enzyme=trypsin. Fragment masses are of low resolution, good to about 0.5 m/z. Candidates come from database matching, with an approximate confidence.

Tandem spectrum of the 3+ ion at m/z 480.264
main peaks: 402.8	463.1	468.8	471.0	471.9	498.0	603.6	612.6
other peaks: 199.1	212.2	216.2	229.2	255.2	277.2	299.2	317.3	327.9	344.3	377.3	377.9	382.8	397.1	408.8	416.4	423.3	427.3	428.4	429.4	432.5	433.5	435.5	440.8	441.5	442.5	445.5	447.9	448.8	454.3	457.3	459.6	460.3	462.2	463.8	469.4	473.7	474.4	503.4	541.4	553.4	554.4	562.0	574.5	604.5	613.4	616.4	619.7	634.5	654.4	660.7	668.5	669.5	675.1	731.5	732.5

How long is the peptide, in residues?
It has 13 residues.

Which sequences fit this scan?
TNTQIQVTHAAVR
Confidence: very high

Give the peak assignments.
416.4,y4
553.4,y5
654.4,y6
441.5,y8(2+)
498.0,y9(2+)
562.0,y10(2+)
612.6,y11(2+)
216.2,b2
317.3,b3
603.6,y11-H2O(2+)
503.4,b9-H2O(2+)
474.4,precursor-H2O(3+)
554.4,y5+i

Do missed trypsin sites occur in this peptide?
Zero missed sites.